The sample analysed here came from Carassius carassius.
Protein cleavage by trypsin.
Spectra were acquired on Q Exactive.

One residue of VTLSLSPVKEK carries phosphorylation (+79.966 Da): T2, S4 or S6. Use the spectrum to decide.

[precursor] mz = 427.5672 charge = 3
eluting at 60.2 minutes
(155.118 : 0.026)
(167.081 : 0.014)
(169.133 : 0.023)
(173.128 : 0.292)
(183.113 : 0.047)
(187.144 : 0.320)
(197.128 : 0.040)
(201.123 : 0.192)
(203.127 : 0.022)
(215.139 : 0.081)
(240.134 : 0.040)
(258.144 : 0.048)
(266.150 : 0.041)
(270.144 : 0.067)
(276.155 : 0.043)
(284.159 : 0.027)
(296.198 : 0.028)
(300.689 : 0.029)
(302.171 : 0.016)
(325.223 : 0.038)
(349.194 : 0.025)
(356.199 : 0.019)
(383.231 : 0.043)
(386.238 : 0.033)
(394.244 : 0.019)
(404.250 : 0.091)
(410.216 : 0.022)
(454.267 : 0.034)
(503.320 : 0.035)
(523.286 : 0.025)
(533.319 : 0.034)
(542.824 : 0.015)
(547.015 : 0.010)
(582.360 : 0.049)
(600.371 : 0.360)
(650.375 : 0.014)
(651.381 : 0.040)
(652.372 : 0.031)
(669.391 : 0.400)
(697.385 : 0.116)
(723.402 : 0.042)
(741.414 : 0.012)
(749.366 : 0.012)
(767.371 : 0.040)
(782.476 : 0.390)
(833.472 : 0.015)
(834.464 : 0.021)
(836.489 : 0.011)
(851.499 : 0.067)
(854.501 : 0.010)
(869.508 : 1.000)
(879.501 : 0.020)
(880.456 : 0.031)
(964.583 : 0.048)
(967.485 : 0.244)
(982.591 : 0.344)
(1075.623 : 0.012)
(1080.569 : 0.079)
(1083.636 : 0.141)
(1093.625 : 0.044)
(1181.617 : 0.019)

With the modification on S6 there is a fit to y6 at 767.371 and y7 at 880.456; with it on S4 there is not. Placement on S6 fits b2 at 201.123, y8 at 967.485 and y9 at 1080.569; placement on T2 does not. Result: site S6, VTLSLS[+79.9663]PVKEK.

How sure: almost certain, 99%
Assignments:
169.133: int. PV-CO
173.128: a2
183.113: b2-H2O
187.144: int. TL-CO
197.128: int. PV
201.123: b2
215.139: int. TL
258.144: y2-H2O
276.155: y2
284.159: int. TLS-H2O
296.198: b3-H2O
300.689: y5^2+
302.171: int. TLS
325.223: int. PVK
383.231: b4-H2O
386.238: y3-H2O
404.250: y3
454.267: int. PVKE
503.320: y4
582.360: y5-H2O
600.371: y5
669.391: y6-H3PO4
749.366: y6-H2O
767.371: y6
782.476: y7-H3PO4
869.508: y8-H3PO4
880.456: y7
967.485: y8
982.591: y9-H3PO4
1080.569: y9
1083.636: y10-H3PO4
1181.617: y10